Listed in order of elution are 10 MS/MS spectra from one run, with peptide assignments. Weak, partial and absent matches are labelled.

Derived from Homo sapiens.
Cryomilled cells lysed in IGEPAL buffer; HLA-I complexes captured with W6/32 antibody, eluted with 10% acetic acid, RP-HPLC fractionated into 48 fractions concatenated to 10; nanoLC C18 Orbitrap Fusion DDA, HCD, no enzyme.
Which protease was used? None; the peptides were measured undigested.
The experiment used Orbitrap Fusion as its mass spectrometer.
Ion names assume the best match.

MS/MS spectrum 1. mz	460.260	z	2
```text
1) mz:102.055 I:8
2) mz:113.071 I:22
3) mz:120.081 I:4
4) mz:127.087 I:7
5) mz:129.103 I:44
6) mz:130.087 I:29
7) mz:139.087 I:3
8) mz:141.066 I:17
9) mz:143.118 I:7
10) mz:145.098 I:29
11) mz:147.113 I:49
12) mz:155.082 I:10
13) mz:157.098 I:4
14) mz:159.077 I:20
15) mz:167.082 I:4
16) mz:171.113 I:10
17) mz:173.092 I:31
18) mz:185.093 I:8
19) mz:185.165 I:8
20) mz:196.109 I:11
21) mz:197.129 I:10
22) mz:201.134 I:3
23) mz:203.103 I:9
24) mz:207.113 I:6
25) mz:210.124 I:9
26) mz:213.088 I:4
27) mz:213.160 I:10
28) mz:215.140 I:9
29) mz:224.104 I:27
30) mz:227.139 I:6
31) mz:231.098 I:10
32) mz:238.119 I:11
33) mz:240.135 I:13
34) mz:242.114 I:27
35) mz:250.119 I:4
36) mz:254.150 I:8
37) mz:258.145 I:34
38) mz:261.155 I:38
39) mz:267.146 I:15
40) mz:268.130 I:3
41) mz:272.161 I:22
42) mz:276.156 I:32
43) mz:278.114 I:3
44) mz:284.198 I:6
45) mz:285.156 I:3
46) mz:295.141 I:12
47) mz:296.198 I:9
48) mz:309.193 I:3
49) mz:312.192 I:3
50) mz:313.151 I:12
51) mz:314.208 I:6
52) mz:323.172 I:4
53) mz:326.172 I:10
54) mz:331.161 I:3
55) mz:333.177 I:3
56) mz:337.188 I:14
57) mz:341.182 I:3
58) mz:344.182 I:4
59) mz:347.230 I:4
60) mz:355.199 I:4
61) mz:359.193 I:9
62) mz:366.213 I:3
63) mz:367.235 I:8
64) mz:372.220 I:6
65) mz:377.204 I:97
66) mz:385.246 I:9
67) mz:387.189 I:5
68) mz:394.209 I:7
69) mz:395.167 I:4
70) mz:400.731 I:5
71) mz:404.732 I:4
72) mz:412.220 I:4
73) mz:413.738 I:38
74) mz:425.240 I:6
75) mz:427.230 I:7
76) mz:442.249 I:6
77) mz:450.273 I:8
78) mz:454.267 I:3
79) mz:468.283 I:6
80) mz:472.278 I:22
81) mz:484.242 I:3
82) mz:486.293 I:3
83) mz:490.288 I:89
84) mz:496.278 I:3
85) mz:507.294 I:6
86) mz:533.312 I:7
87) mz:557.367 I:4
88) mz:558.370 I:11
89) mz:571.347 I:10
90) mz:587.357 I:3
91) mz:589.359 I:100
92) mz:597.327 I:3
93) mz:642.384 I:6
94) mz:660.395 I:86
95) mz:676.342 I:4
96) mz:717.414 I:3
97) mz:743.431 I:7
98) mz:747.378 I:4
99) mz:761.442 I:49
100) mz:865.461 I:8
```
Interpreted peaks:
- y5, 589.359
- y3, 377.204
- y4, 490.288
- y6, 660.395
- y1, 147.113
- y7, 761.442
- y1-H2O, 129.103
- y2-H2O, 258.145
- y2, 276.156
- int TA, 173.092
- int TA-CO, 145.098
- y1-NH3, 130.087
- b3-H2O, 242.114
- int TAV, 272.161
- y4-H2O, 472.278
- b2, 159.077
- b2-H2O, 141.066
- b4-H2O, 313.151
- int VL, 213.160
- int LT-H2O, 197.129
- y5-H2O, 571.347
- int TE, 231.098
- int LTE-H2O, 326.172
- int AV, 171.113
- int TA-H2O, 155.082
- int LT, 215.140
- int TT, 203.103
- int VLT-H2O, 296.198
- y3-H2O, 359.193
- int TAVL, 385.246
- int TAV-H2O, 254.150
- int VL-CO, 185.165
- imm. E, 102.055
- int TT-H2O, 185.093
- int AV-CO, 143.118
- y7-H2O, 743.431
- y6-H2O, 642.384
- y7-H2O²⁺, 372.220
- int VLT, 314.208
- int AVL, 284.198
- int LTE, 344.182
- b5-H2O, 412.220
- int TE-H2O, 213.088
- b4, 331.161
Sequence: GTTAVLTEK
P(correct): 0.99
Measured neutral mass: 918.505 Da

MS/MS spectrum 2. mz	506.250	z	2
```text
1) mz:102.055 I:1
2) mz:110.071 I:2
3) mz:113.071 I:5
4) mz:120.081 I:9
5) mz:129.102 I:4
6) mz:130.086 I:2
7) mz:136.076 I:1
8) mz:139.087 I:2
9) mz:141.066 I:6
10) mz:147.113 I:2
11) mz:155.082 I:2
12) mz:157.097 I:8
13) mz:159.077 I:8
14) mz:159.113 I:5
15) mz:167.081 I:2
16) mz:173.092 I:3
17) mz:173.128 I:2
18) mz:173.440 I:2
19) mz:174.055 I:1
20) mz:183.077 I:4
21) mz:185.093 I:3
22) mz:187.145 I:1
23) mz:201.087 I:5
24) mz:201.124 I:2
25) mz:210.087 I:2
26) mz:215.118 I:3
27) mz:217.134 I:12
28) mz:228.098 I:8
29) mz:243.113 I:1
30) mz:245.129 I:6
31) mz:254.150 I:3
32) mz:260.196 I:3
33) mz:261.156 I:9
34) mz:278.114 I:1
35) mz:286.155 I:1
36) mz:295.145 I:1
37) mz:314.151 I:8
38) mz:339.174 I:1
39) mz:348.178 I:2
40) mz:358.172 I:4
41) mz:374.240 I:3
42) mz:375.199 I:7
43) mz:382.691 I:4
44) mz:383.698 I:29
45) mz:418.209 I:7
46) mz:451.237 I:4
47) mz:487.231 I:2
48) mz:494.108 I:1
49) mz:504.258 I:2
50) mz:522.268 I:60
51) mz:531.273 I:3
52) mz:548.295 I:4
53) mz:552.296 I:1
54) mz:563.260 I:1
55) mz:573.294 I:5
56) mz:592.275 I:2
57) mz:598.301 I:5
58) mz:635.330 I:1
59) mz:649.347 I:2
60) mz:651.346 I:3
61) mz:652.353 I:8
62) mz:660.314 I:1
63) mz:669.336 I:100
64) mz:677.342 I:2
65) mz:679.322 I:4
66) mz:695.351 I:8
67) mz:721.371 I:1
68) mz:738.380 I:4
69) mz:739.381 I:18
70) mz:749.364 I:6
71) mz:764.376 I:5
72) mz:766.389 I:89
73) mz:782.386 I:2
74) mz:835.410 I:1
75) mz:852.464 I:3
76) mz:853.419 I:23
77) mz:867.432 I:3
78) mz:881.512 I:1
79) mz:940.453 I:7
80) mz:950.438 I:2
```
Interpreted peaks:
- y5, 669.336
- y6, 766.389
- y4, 522.268
- y6²⁺, 383.698
- y7, 853.419
- int PF-CO, 217.134
- imm. F, 120.081
- int SP-CO, 157.097
- b2, 159.077
- b3-H2O, 228.098
- y7-H2O²⁺, 418.209
- y3, 375.199
- y8, 940.453
- b2-H2O, 141.066
- y6-NH3, 749.364
- int PF, 245.129
- y2-H2O, 201.087
- int PFFR, 548.295
- y3-NH3, 358.172
- int SP, 185.093
- y4-H2O, 504.258
- int PFFRE, 677.342
- int SP-H2O, 167.081
- int FF, 295.145
- y7-H2O, 835.410
- imm. E, 102.055
Sequence: ASSPFFREA
P(correct): 0.98
Measured neutral mass: 1010.485 Da

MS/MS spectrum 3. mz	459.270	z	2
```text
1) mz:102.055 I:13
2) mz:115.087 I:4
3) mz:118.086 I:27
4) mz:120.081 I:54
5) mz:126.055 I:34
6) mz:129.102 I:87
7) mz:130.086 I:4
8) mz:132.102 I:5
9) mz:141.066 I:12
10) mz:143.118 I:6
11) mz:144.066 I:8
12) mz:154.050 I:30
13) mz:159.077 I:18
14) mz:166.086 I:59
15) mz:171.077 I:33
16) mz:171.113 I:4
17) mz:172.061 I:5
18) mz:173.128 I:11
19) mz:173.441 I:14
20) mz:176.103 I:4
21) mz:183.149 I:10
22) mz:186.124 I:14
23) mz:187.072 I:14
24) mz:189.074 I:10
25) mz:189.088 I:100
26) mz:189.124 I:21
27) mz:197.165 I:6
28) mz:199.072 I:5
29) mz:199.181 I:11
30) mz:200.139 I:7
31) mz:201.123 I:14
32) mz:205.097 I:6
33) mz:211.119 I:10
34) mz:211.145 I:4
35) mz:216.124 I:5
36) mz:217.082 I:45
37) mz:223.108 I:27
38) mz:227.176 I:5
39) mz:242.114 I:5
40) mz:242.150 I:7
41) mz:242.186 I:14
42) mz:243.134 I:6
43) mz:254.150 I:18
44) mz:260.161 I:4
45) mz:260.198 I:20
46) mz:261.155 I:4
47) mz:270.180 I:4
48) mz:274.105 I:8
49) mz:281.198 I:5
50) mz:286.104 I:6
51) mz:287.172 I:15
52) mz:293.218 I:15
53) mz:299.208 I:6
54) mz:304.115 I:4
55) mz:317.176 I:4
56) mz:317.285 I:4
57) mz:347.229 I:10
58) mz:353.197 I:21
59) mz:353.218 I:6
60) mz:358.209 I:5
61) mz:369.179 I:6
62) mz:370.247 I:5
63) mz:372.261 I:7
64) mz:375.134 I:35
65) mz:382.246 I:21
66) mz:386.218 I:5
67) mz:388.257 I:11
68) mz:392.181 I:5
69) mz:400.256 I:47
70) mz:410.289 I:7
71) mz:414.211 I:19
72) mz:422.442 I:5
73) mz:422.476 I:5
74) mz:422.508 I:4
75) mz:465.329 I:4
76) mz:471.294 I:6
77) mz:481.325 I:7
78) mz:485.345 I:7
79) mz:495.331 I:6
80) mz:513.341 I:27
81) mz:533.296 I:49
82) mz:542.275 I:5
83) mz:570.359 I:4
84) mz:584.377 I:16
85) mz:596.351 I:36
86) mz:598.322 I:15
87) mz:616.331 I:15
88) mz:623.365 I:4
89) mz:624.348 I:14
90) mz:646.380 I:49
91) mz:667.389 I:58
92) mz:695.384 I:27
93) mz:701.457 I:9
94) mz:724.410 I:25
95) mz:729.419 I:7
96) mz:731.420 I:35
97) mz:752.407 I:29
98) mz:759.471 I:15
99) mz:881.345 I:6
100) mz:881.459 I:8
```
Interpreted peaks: no assignments
Sequence: unidentified
Measured neutral mass: 916.525 Da

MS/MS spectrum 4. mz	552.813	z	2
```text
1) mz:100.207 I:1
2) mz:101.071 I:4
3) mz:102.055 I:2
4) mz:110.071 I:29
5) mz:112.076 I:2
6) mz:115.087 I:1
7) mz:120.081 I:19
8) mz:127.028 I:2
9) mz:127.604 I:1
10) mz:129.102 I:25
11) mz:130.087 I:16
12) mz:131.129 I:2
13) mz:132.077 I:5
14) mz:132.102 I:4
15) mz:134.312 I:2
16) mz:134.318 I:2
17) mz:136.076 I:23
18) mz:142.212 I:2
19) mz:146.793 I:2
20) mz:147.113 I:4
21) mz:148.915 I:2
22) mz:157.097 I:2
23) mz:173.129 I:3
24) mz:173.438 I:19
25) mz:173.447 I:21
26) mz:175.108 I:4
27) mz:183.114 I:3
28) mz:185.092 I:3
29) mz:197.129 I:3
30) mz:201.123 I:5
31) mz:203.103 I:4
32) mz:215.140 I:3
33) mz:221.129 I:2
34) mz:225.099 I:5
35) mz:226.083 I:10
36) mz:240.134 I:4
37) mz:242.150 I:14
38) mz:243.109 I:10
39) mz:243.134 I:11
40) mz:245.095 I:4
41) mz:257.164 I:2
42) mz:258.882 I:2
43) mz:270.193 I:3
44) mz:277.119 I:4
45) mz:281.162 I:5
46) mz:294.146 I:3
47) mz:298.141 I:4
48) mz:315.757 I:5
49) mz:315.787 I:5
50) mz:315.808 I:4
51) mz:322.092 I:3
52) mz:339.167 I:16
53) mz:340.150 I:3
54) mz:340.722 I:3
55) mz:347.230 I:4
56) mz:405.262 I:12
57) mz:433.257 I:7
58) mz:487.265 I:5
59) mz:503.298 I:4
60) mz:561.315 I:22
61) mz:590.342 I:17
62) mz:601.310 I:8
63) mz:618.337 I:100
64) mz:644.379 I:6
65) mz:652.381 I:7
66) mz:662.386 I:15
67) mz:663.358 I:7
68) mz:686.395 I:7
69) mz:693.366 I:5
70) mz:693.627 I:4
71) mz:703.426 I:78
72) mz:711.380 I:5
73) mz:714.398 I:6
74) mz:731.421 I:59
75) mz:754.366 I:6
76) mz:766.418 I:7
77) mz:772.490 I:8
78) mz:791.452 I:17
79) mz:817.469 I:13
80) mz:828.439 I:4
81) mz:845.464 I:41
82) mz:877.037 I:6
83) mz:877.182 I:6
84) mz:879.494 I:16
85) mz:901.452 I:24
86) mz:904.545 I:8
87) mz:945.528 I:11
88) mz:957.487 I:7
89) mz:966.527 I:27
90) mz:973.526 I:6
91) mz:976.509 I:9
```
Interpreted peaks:
- b5, 618.337
- a6, 703.426
- b6, 731.421
- b7, 845.464
- imm. Y, 136.076
- b4, 561.315
- a5, 590.342
- y2-H2O, 242.150
- a7, 817.469
- a3, 405.262
- a8, 945.528
- y2-NH3, 243.134
- b5-NH3, 601.310
- b3, 433.257
- b8, 973.526
- b6-NH3, 714.398
- b8²⁺, 487.265
- b4²⁺, 281.162
- y1, 132.102
- b7-NH3, 828.439
- imm. Q, 101.071
- b2, 270.193
Sequence: RLYQGINQL
P(correct): 0.95
Measured neutral mass: 1103.611 Da

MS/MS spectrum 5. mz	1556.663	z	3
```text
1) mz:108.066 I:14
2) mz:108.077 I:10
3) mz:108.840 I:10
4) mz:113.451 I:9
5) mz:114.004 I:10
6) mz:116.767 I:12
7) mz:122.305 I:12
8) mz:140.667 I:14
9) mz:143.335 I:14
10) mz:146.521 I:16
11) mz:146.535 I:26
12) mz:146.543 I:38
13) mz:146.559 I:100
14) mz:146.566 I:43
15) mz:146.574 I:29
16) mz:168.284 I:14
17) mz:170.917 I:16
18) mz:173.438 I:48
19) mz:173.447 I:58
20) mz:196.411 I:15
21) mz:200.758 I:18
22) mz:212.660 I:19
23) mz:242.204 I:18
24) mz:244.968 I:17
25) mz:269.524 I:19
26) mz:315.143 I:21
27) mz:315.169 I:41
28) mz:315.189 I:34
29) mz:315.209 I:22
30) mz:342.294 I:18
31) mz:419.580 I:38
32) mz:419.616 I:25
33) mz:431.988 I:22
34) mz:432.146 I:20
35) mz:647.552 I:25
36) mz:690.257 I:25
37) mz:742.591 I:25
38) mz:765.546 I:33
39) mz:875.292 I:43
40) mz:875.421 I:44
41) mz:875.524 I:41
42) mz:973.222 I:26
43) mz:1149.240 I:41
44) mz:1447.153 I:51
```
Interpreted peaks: no assignments
Sequence: none found
Measured neutral mass: 4666.967 Da

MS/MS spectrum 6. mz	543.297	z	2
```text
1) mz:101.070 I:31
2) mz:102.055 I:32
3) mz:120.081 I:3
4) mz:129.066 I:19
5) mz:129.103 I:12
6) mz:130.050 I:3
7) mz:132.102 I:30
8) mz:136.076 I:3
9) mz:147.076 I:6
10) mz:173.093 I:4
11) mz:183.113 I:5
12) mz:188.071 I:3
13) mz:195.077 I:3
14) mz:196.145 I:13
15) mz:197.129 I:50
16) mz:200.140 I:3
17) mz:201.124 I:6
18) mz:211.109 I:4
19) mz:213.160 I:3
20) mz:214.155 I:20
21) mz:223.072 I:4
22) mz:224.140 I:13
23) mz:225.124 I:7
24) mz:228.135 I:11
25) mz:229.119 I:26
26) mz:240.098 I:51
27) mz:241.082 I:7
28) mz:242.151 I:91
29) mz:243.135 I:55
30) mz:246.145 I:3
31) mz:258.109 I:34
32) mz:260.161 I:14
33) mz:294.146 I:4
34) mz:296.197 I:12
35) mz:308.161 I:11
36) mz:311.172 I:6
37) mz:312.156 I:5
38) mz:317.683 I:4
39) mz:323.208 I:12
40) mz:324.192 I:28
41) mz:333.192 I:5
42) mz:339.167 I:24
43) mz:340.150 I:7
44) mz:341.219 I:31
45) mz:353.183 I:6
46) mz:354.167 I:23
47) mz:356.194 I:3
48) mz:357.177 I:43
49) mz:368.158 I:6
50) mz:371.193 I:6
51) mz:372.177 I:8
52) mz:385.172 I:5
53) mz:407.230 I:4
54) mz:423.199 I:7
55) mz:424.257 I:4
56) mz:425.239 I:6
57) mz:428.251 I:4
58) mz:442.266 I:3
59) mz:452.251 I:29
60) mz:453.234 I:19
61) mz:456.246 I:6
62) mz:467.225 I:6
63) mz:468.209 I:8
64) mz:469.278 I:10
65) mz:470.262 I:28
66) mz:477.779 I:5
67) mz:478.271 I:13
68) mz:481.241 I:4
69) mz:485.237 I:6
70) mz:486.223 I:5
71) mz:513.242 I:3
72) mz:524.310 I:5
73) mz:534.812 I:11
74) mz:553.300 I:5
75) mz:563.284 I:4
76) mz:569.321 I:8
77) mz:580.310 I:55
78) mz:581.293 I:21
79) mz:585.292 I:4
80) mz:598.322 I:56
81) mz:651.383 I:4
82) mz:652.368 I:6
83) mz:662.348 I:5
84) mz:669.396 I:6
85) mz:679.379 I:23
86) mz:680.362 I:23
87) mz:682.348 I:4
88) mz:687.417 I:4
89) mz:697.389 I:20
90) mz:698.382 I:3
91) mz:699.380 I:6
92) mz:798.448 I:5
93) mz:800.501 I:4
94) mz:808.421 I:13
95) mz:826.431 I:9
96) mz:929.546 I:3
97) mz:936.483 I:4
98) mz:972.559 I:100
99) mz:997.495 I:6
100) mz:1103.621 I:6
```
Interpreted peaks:
- b2, 242.151
- b5, 598.322
- y2-NH3, 243.135
- b5-H2O, 580.310
- int EQ-H2O, 240.098
- int VEQ, 357.177
- int EQ, 258.109
- imm. E, 102.055
- a1, 101.070
- b3, 341.219
- y1, 132.102
- b4-H2O, 452.251
- b4, 470.262
- b3-NH3, 324.192
- int VE, 229.119
- int VEQ-H2O, 339.167
- b6-H2O, 679.379
- b6-NH3, 680.362
- b5-NH3, 581.293
- a2, 214.155
- b6, 697.389
- b4-NH3, 453.234
- y2, 260.161
- b7-H2O, 808.421
- b2-H2O, 224.140
- b3-H2O, 323.208
- int QV, 228.135
- b7, 826.431
- y3-NH3, 372.177
- b2-NH3, 225.124
- int VEQV, 456.246
- int QVEQ, 485.237
- int VE-CO, 201.124
- a6, 669.396
- y3-H2O, 371.193
- int EQVE, 486.223
- int VE-H2O, 211.109
- b8-H2O, 936.483
- int QV-CO, 200.140
- int LV, 213.160
- a4, 442.266
Sequence: QLVEQVEQI
P(correct): 0.98
Measured neutral mass: 1084.579 Da
Probable co-eluting peptide: REIQTAVRL/2 at m/z 543.33, with y6 687.417, b6 699.380, b7 798.448, y7 800.501, y8 929.546

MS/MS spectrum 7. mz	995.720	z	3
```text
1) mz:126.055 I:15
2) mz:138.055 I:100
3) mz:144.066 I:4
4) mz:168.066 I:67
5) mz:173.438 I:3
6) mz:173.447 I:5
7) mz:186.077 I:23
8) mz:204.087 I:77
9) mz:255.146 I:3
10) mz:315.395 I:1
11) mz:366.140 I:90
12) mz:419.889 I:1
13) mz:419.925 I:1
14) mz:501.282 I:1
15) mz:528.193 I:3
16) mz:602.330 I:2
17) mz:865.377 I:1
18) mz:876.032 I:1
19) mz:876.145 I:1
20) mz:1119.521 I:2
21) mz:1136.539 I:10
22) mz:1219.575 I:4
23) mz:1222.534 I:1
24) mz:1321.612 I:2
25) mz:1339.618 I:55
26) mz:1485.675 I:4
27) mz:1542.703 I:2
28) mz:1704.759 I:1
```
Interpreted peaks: no assignments
Sequence: unassigned
Measured neutral mass: 2984.138 Da

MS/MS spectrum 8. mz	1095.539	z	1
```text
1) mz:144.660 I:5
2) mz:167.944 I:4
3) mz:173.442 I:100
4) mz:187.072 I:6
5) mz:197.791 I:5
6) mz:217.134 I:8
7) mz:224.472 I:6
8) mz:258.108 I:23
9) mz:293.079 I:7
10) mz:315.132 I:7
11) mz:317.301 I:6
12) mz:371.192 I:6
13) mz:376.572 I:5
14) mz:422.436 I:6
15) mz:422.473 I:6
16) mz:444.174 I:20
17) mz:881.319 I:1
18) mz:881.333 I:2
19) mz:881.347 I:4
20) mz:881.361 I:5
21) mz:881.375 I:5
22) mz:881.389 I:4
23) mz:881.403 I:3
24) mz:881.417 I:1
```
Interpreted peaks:
- b4, 444.174
- b3, 315.132
- b2, 187.072
Sequence: GEQEIIPFY
P(correct): 0.55
Measured neutral mass: 1094.532 Da

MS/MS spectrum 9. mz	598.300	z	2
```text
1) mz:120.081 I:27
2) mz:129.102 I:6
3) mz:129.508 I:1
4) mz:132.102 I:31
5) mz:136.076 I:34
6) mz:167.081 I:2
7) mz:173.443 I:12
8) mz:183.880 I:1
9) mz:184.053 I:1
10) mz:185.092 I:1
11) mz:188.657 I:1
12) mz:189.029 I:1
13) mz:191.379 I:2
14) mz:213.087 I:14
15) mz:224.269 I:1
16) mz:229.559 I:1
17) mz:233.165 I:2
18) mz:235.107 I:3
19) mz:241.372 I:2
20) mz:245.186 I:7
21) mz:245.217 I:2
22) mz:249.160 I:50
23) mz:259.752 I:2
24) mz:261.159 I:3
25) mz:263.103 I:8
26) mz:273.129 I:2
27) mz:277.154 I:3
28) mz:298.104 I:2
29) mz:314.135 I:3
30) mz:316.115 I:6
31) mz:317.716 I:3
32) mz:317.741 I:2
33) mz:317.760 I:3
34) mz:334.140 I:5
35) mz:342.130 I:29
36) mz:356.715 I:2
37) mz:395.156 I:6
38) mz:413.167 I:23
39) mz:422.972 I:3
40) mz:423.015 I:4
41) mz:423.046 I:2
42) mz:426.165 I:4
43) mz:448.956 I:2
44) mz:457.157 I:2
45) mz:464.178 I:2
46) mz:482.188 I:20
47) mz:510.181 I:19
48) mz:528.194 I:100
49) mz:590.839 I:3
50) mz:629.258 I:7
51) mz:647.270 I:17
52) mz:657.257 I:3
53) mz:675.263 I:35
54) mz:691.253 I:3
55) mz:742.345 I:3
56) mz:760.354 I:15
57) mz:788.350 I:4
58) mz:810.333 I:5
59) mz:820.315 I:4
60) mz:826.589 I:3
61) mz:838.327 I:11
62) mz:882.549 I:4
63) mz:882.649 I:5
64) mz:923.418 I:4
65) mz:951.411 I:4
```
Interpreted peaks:
- y1, 132.102
- b3, 342.130
- imm. F, 120.081
- b2, 213.087
- b7, 838.327
- y2, 245.186
- a7, 810.333
- b7-H2O, 820.315
- b8, 951.411
- a8, 923.418
- a3, 314.135
- b4, 457.157
- a2, 185.092
Sequence: PDEDFFSLIL
P(correct): 0.90
Measured neutral mass: 1194.585 Da

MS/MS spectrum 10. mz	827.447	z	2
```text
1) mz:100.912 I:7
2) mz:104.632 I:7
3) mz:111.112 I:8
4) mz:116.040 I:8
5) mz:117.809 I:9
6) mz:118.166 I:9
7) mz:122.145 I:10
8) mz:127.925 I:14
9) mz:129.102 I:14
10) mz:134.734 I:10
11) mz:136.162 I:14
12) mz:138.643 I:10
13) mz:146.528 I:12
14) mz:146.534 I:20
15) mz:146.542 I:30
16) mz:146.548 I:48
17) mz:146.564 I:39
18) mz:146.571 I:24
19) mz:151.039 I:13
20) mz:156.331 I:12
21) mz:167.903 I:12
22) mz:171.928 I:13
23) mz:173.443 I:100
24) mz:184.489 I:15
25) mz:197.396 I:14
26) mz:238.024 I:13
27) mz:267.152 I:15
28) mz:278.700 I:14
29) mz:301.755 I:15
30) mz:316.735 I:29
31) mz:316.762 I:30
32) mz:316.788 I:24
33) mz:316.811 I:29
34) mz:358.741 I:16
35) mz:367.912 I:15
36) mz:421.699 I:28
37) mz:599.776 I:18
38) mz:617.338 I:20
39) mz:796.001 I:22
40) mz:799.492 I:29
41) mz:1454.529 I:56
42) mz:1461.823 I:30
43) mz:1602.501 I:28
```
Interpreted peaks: no assignments
Sequence: unknown
Measured neutral mass: 1652.879 Da